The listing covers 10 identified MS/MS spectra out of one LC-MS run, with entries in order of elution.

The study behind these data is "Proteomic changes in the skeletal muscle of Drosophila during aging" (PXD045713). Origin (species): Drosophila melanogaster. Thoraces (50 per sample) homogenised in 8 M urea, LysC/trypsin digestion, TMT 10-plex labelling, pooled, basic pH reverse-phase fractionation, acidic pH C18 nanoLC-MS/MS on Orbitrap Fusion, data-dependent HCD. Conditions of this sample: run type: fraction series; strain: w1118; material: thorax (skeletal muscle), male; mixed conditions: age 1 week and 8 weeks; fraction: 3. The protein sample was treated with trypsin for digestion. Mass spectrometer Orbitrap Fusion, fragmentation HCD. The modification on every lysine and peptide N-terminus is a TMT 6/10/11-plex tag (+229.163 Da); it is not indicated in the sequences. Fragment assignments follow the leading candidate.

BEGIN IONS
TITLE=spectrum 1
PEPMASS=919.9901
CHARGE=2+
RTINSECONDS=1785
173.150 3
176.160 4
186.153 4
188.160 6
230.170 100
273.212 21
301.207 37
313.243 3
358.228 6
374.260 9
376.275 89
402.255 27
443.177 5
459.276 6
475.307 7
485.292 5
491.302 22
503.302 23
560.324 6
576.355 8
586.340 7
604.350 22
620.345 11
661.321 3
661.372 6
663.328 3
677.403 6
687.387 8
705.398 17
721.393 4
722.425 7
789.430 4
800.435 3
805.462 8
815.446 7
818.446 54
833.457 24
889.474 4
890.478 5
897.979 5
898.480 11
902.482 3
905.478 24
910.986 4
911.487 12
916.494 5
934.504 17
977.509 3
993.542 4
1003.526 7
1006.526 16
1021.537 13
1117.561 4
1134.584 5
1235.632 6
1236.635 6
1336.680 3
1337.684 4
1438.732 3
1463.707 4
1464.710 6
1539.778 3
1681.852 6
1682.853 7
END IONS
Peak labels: y1 +K (376.275), y2 +D (491.302), y3 +E (620.345), y4 +T (721.393), y5 +P (818.446), y6 +S (905.478), y7 +T (1006.526), y8 +Q (1134.584), y9 +T (1235.632), y10 +T (1336.680), b1 +A (301.207), b2 +T (402.255), b3 +T (503.302), b4 +T (604.350), b5 +T (705.398), b6 +Q (833.457), b7 +T (934.504), b8 +S (1021.537), b12 (1463.707), y5-H2O (800.435), y8-NH3 (1117.561), b3-H2O (485.292), b4-H2O (586.340), b5-H2O (687.387), b6-H2O (815.446), b7-H2O (916.494), b8-H2O (1003.526), a1 (273.212), a2 (374.260), a3 (475.307), a4 (576.355), a5 (677.403), a6 (805.462), a8 (993.542), p-H2O++ (910.986), internal PTED (443.177), cleaved tag (230.170), y9 isotope (1236.635), y10 isotope (1337.684), b12 isotope (1464.710)
Proposed sequence: ATTTTQTSPTEDK
Match confidence: 99%
Alternative assignments: none
Chemical formula: C71[13C]8H133N17[15N]2O30 | Precursor error: -1.0 ppm | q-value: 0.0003

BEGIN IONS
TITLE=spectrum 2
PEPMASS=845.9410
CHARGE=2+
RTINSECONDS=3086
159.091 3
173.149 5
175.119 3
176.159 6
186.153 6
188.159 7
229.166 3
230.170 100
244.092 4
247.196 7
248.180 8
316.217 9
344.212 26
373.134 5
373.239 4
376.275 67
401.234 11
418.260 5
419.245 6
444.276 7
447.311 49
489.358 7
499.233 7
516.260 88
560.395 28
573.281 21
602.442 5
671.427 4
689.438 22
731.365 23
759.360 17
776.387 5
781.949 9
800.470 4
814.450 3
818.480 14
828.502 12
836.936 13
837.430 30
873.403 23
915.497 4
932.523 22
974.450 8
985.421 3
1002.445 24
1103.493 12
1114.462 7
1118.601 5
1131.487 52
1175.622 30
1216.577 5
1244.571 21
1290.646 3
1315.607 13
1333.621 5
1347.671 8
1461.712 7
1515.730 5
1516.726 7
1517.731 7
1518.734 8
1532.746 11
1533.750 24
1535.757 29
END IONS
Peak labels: y1 +K (376.275), y2 +A (447.311), y3 +I (560.395), y4 +E (689.438), y5 +E (818.480), y6 +N (932.523), y7 +W (1118.601), y8 +G (1175.622), y9 +D (1290.646), y10 +G (1347.671), b1 +N (344.212), b2 +G (401.234), b3 +D (516.260), b4 +G (573.281), b5 +W (759.360), b6 +N (873.403), b7 +E (1002.445), b8 +E (1131.487), b9 +I (1244.571), b10 +A (1315.607), y4-H2O (671.427), y5-H2O (800.470), y6-NH3 (915.497), b3-NH3 (499.233), b7-NH3 (985.421), b8-NH3 (1114.462), a1 (316.217), a2 (373.239), a5 (731.365), a7 (974.450), a8 (1103.493), a9 (1216.577), p-H2O++ (836.936), p-NH3++ (837.430), internal NE (244.092), internal NEE (373.134), immonium W (159.091), cleaved tag (230.170)
Proposed sequence: NGDGWNEEIAK
Match confidence: 99%
Alternative assignments: none
Chemical formula: C68[13C]8H117N17[15N]2O24 | Precursor error: -3.2 ppm | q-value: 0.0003

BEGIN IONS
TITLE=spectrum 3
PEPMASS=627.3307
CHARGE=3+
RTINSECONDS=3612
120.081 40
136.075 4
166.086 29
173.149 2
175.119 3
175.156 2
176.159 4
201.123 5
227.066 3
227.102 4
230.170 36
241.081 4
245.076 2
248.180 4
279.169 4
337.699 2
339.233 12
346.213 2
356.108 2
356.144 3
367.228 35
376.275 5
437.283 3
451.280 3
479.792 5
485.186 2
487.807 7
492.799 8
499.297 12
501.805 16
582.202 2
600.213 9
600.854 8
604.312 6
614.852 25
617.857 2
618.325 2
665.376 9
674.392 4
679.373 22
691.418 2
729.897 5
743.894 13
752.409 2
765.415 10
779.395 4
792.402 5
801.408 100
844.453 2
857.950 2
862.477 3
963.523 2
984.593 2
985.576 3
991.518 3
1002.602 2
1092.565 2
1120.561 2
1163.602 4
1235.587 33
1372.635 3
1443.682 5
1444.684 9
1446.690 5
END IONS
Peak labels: y1 +F (166.086), y2 +L (279.169), b1 +H (367.228), b4 +PAR (691.418), b4++ (346.213), b6++ +PL (451.280), b7 +T (1002.602), b7++ (501.805), b9++ +PE (614.852), b10++ +E (679.373), b11++ +E (743.894), b12++ +D (801.408), b13++ +L (857.950), b4-NH3 (674.392), b4-NH3++ (337.699), b7-H2O (984.593), b7-NH3 (985.576), b7-H2O++ (492.799), b12-H2O++ (792.402), a1 (339.233), internal ED-H2O (227.066), internal PE (227.102), internal ED (245.076), internal PEE (356.144), internal PEEE (485.186), internal PEEED (600.213), immonium F (120.081), cleaved tag (230.170)
Proposed sequence: HPARPLTPEEEDLF
Match confidence: 99%
Alternative assignments: none
Chemical formula: C82[13C]4H131N20[15N]O26 | Precursor error: +1.3 ppm | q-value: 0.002

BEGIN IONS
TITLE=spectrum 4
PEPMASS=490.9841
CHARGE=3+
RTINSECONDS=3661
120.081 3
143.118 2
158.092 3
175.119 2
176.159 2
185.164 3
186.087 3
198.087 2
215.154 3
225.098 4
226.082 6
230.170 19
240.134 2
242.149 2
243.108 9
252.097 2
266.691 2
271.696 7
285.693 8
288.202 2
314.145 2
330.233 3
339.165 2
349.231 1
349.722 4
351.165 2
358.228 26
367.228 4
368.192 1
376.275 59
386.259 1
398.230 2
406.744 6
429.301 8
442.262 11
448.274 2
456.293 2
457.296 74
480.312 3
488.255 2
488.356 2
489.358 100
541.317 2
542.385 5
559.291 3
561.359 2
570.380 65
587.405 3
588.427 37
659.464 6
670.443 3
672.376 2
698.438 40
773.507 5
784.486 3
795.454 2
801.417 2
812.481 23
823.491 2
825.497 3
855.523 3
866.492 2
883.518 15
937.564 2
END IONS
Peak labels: y1 +K (376.275), y2 +I (489.358), y3 +V (588.427), y4 +A (659.464), y4++ (330.233), y5 +N (773.507), b1 +Q (358.228), b2 +V (457.296), b3 +I (570.380), b4 +Q (698.438), b5 +N (812.481), b6 +A (883.518), b5-NH3 (795.454), b6-NH3 (866.492), a2 (429.301), a3 (542.385), a4 (670.443), a5 (784.486), a6 (855.523), internal NA-CO (158.092), internal NA (186.087), internal IQ (242.149), internal QN (243.108), internal QNA (314.145), cleaved tag (230.170)
Proposed sequence: QVIQNAVIK
Match confidence: 99%
Alternative assignments: none
Chemical formula: C61[13C]8H121N15[15N]2O17 | Precursor error: -2.1 ppm | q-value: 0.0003

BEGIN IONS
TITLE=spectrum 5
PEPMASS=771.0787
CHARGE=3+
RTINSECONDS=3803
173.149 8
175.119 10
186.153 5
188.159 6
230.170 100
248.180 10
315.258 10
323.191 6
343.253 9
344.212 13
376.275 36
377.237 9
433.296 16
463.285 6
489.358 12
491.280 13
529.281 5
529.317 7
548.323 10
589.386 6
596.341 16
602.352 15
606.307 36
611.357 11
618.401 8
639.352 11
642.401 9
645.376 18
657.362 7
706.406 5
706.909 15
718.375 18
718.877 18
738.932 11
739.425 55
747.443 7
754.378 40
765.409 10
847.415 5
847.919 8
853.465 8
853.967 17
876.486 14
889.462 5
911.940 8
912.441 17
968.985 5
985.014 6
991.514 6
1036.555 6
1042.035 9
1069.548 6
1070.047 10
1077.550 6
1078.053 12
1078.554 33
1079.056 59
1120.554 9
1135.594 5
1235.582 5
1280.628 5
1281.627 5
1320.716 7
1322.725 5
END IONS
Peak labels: y1 +K (376.275), y2 +I (489.358), y3 +E (618.401), y4 +E (747.443), y5 +E (876.486), y6 +D (991.514), y7 +E (1120.554), y8 +D (1235.582), y10++ +IK (853.465), b1 +N (344.212), b2 +F (491.280), b3 +D (606.307), b6++ +IKD (596.341), b7 +E (1320.716), b8++ +D (718.375), b10++ +EE (847.415), b11++ +E (911.940), a2 (463.285), p-NH3+++ (765.409), cleaved tag (230.170), b8++ isotope (718.877), b10++ isotope (847.919), y10++ isotope (853.967), b11++ isotope (912.441)
Proposed sequence: NFDIKDEDEEEIK
Match confidence: 99%
Alternative assignments: none
Chemical formula: C93[13C]12H166N19[15N]3O35 | Precursor error: -2.5 ppm | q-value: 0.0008

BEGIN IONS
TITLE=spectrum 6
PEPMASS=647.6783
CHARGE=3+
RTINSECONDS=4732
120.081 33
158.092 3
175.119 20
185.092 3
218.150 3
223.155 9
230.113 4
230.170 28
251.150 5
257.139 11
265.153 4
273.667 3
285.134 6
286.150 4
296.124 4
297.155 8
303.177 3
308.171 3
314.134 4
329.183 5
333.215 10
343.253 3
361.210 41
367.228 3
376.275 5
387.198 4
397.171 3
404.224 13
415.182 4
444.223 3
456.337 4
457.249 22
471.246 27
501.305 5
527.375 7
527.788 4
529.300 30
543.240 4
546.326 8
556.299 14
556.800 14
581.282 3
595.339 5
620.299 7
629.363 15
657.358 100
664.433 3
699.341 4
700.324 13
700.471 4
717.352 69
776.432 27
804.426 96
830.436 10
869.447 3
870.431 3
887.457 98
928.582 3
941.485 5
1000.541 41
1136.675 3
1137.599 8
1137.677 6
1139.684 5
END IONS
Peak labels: y1 +R (175.119), y2 +Q (303.177), y3 +T (404.224), y5 +SE (620.299), y6 +P (717.352), y7 +L (830.436), y8 +G (887.457), y9 +I (1000.541), y10 +H (1137.599), b1 +M (361.210), b3 +PA (529.300), b4 +Q (657.358), b5 +F (804.426), b6 +H (941.485), b6++ (471.246), b7++ +I (527.788), b8++ +G (556.299), y1-NH3 (158.092), y2-NH3 (286.150), y3-NH3 (387.198), y6-H2O (699.341), y6-NH3 (700.324), y8-H2O (869.447), y8-NH3 (870.431), a1 (333.215), a3 (501.305), a4 (629.363), a5 (776.432), internal PS (185.092), internal HI-CO (223.155), internal TQ (230.113), internal HI (251.150), internal FH-CO (257.139), internal FH (285.134), internal PSE-H2O (296.124), internal PAQ (297.155), internal HIG (308.171), internal PSE (314.134), internal PSET (415.182), internal PAQF (444.223), internal PSETQ (543.240), internal PAQFH (581.282), immonium F (120.081), cleaved tag (230.170), b8++ isotope (556.800)
Proposed sequence: MPAQFHIGLPSETQR
Match confidence: 99%
Alternative assignments: none
Chemical formula: C83[13C]4H138N23[15N]O24S | Precursor error: -0.5 ppm | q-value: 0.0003

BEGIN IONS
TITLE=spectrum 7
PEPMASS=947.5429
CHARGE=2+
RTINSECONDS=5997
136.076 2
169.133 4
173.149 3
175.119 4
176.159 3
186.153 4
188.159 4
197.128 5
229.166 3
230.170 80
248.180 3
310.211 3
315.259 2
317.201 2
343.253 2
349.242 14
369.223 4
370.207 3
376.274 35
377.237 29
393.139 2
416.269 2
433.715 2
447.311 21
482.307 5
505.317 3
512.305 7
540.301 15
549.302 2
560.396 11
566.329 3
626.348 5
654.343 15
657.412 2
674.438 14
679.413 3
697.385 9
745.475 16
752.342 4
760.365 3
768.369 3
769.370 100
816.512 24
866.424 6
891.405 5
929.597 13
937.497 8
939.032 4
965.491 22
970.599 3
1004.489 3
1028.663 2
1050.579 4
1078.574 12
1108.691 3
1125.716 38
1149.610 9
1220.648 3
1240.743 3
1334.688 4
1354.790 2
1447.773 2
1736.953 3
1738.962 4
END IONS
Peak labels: y1 +K (376.274), y2 +A (447.311), y3 +L (560.396), y4 +N (674.438), y5 +A (745.475), y6 +A (816.512), y7 +I (929.597), y8 +V (1028.663), y9 +P (1125.716), y10 +D (1240.743), y11 +N (1354.790), b1 +F (377.237), b2 +Y (540.301), b3 +N (654.343), b4 +D (769.370), b5 +P (866.424), b6 +V (965.491), b7 +I (1078.574), b8 +A (1149.610), b9 +A (1220.648), b10 +N (1334.688), b11 +L (1447.773), y4-NH3 (657.412), y9-NH3 (1108.691), b4-NH3 (752.342), a1 (349.242), a2 (512.305), a3 (626.348), a6 (937.497), a7 (1050.579), p-NH3++ (939.032), internal PV-CO (169.133), internal PV (197.128), internal PVI (310.211), internal IAAN (370.207), internal YND (393.139), internal PVIAAN (566.329), immonium Y (136.076), cleaved tag (230.170)
Proposed sequence: FYNDPVIAANLAK
Match confidence: 99%
Alternative assignments: none
Chemical formula: C83[13C]8H142N18[15N]2O23 | Precursor error: -2.8 ppm | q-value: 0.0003

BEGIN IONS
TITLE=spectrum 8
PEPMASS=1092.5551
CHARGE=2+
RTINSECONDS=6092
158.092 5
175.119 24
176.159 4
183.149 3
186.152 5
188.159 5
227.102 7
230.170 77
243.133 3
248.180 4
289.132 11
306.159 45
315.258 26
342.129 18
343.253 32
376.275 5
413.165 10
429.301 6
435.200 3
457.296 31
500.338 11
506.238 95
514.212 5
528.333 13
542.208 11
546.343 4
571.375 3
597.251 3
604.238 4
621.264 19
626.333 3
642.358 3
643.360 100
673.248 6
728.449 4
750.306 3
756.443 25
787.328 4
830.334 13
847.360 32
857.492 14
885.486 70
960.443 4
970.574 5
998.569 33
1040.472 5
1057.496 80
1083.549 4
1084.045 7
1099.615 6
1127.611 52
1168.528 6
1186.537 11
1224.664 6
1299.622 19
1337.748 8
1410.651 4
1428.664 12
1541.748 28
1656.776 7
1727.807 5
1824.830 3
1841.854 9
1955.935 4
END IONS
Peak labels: y1 +R (175.119), y2 +M (306.159), y3 +E (435.200), y4 +A (506.238), y5 +D (621.264), y6 +E (750.306), y7 +P (847.360), y8 +L (960.443), y9 +P (1057.496), y10 +E (1186.537), y11 +L (1299.622), y12 +E (1428.664), y13 +L (1541.748), y14 +D (1656.776), y15 +A (1727.807), y16 +N (1841.854), b1 +L (343.253), b2 +N (457.296), b3 +A (528.333), b4 +D (643.360), b5 +L (756.443), b6 +E (885.486), b7 +L (998.569), b8 +E (1127.611), b9 +P (1224.664), b10 +L (1337.748), y1-NH3 (158.092), y2-NH3 (289.132), y5-NH3 (604.238), y7-NH3 (830.334), y9-NH3 (1040.472), y10-H2O (1168.528), y12-H2O (1410.651), y16-NH3 (1824.830), b4-NH3 (626.333), a1 (315.258), a2 (429.301), a3 (500.338), a5 (728.449), a6 (857.492), a7 (970.574), a8 (1099.615), p-H2O++ (1083.549), p-NH3++ (1084.045), internal EP (227.102), internal LE (243.133), internal PED (342.129), internal PEDA (413.165), internal PEDAE (542.208), internal PEDAEM (673.248), cleaved tag (230.170)
Proposed sequence: LNADLELEPLPEDAEMR
Match confidence: 99%
Alternative assignments: none
Chemical formula: C91[13C]4H155N22[15N]O33S | Precursor error: -1.2 ppm | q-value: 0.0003

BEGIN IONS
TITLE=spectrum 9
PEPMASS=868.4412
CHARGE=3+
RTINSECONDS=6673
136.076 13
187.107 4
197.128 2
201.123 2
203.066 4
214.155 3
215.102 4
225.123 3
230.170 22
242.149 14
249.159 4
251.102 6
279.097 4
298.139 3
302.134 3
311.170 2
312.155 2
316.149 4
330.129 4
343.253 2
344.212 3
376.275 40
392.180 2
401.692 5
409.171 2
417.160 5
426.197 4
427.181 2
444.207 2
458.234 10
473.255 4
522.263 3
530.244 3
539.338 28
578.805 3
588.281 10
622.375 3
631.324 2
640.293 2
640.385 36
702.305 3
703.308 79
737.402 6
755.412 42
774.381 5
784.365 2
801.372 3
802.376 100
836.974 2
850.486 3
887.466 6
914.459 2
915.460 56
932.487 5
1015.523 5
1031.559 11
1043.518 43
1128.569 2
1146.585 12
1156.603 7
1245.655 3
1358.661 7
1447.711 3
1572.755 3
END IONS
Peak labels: y1 +K (376.275), y2 +Y (539.338), y3 +T (640.385), y4 +D (755.412), y6 +YL (1031.559), y7 +D (1146.585), y8 +V (1245.655), y10 +SD (1447.711), b1 +N (344.212), b2 +E (473.255), b3 +D (588.281), b4 +D (703.308), b5 +V (802.376), b6 +L (915.460), b7 +Q (1043.518), b8 +L (1156.603), b10 +SD (1358.661), b12 +VD (1572.755), y3-H2O (622.375), y4-H2O (737.402), y5-H2O (850.486), y7-H2O (1128.569), b5-H2O (784.365), a5 (774.381), a6 (887.466), a7 (1015.523), internal DV-CO (187.107), internal LS (201.123), internal SD (203.066), internal LQ-CO (214.155), internal DV (215.102), internal LQ (242.149), internal DY-CO (251.102), internal DY (279.097), internal LSD-H2O (298.139), internal SDV (302.134), internal LSD (316.149), internal DDV (330.129), internal DYL (392.180), internal SDVD (417.160), internal QLSD (444.207), immonium Y (136.076), cleaved tag (230.170)
Proposed sequence: NEDDVLQLSDVDYLDTYK
Match confidence: 99%
Alternative assignments: none
Chemical formula: C109[13C]8H181N23[15N]2O41 | Precursor error: -1.5 ppm | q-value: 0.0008

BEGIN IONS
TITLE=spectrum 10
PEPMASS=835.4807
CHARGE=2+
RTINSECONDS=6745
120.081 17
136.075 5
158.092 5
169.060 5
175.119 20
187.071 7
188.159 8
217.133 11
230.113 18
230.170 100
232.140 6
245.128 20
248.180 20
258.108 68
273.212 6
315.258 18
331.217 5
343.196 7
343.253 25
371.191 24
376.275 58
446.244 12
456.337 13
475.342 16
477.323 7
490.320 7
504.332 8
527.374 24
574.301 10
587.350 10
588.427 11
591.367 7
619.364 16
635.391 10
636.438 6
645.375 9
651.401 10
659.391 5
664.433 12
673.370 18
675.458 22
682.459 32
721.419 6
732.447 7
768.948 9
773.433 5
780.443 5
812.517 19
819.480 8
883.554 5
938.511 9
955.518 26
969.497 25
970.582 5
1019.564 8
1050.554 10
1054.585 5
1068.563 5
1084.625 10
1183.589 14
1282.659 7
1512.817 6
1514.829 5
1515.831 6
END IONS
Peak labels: y1 +K (376.275), y2 +Q (504.332), y3 +F (651.401), y4 +E (780.443), y6 +SA (938.511), b1 +I (343.253), b2 +F (490.320), b3 +E (619.364), b4 +L (732.447), b5 +S (819.480), b7 +AE (1019.564), a1 (315.258), a3 (591.367), immonium F (120.081), cleaved tag (230.170)
Proposed sequence: IFELSAEFQK
Match confidence: 99%
Alternative assignments: none
Chemical formula: C73[13C]8H126N14[15N]2O21 | Precursor error: -1.4 ppm | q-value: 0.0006